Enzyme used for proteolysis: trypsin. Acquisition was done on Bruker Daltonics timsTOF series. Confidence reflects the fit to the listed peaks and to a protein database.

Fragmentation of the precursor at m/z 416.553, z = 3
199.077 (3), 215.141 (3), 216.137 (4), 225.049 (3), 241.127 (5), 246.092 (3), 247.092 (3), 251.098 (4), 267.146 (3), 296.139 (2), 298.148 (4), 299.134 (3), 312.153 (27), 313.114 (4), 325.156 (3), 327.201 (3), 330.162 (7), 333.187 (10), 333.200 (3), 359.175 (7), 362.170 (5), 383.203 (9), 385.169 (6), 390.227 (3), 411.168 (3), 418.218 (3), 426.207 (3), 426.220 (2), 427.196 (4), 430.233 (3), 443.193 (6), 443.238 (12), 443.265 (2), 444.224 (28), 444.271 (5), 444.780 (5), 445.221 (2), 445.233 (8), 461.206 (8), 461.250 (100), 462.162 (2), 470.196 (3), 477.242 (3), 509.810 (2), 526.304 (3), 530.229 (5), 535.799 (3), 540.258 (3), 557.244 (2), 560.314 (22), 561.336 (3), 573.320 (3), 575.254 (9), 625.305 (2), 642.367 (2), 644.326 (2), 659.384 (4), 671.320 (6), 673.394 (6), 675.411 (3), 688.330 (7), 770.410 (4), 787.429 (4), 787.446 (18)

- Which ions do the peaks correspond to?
  333.187  y3+
461.250  y4+
560.314  y5+
673.394  y6+
787.446  y7+
330.162  b3+
461.206  b4+
575.254  b5+
688.330  b6+
443.238  y4-H2O+
444.224  y4-NH3+
770.410  y7-NH3+
312.153  b3-H2O+
443.193  b4-H2O+
557.244  b5-H2O+
671.320  b6-NH3+
215.141  int. TL
246.092  int. MN
327.201  int. NLV
359.175  int. LMN

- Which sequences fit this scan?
  DTLMNLVQGTR
Probability: 99%

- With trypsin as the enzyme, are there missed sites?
  It has none.

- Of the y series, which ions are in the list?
  y3, y4, y5, y6 and y7.